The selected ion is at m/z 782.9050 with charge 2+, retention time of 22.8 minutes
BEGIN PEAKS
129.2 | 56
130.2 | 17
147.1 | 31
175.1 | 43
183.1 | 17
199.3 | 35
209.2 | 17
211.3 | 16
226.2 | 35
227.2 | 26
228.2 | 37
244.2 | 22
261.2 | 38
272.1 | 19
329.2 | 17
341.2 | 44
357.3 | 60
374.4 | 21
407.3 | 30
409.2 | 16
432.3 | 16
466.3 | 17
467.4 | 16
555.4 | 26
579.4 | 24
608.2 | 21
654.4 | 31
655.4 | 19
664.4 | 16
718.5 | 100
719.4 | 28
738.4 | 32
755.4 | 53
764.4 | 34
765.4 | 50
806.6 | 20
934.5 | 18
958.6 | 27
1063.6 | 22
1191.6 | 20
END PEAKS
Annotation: 147.1 -> y1 +K, 261.2 -> y2 +N, 374.4 -> y3 +L, 958.6 -> y9, 341.2 -> b3 +LLN, 664.4 -> b6 +EHG, 806.6 -> b8 +AA, 934.5 -> b9 +Q, 1063.6 -> b10 +E, 1191.6 -> b11 +Q, 129.2 -> y1-H2O, 244.2 -> y2-NH3, 209.2 -> b2-H2O, 718.5 -> b7-NH3, 199.3 -> a2, 579.4 -> a5, 719.4 -> b7-NH3 iso1
Putative IDs:
- LLNEHGAAQEQLNK	confident
Calculated mass: 1563.8005 Da
Backbone bonds with an ion: 9 of 13
From protein: Hyaluronan mediated motility receptor (HMMR, O75330)
Position in protein: 607-620
Protein's organism: Homo sapiens

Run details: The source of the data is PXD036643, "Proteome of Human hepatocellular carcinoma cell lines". Origin (species): Homo sapiens. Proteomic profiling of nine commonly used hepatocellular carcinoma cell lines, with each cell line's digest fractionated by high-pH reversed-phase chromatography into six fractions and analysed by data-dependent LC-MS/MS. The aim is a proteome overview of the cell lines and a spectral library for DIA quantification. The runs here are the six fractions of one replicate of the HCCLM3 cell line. Recorded for this sample: run type: fraction series; strain: HCCLM3; material: cultured cells; health: hepatocellular carcinoma; medium: DMEM with 10% fetal bovine serum; extract: whole-cell lysate tryptic peptides, high-pH reversed-phase fractionated; fraction: 3. The proteins were cleaved with trypsin. For these measurements the instrument was Q Exactive HF and fragmentation was done by HCD. Fragments were measured at unit resolution, so match them within 0.5 m/z.